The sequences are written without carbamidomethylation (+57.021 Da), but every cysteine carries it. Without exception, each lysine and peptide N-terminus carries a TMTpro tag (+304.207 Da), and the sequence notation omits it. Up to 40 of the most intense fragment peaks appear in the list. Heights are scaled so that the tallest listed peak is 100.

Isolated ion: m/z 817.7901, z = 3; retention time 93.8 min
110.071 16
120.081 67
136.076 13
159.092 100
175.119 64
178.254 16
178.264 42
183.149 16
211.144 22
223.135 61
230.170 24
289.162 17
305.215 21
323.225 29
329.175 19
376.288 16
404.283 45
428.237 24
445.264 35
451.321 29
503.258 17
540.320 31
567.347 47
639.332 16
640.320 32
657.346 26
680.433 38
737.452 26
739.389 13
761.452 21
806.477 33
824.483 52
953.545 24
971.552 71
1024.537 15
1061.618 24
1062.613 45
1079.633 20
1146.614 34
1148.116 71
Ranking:
  VYIGSFWSQPLLVPDNRR, probability 0.99
Intensity explained: 76%
Bond coverage: 10 of 17
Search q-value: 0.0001
Species: Mus musculus
Observed mass: 2450.348 Da
Stretches of unproven order: W7-Q9, P10-V13, P14-D15, N16-R17
Peak labels: imm. F at 120.081, imm. Y at 136.076, imm. W at 159.092, y1 at 175.119, internal PL-CO at 183.149, internal PL at 211.144, y3++ at 223.135, whole tag at 305.215, y5++ at 329.175, a1 at 376.288, b1 at 404.283, y3-NH3 at 428.237, y3 at 445.264, y9++ at 540.320, b2 at 567.347, y5-H2O at 639.332, y5-NH3 at 640.320, y5 at 657.346, b3 at 680.433, b4 at 737.452, y6-NH3 at 739.389, b5-H2O at 806.477, b5 at 824.483, b6-H2O at 953.545, b6 at 971.552, y17++ at 1024.537, y9-H2O at 1061.618, y9-NH3 at 1062.613, y9 at 1079.633

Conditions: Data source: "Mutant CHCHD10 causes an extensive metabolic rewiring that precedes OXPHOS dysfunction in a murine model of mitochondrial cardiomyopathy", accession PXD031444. Biological source: Mus musculus. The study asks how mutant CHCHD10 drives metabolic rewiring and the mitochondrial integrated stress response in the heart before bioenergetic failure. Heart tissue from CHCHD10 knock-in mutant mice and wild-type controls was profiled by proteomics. Sample conditions: material: heart. The proteins underwent trypsin digestion. The mass spectrometer used was Orbitrap Fusion Lumos, with HCD as the fragmentation method.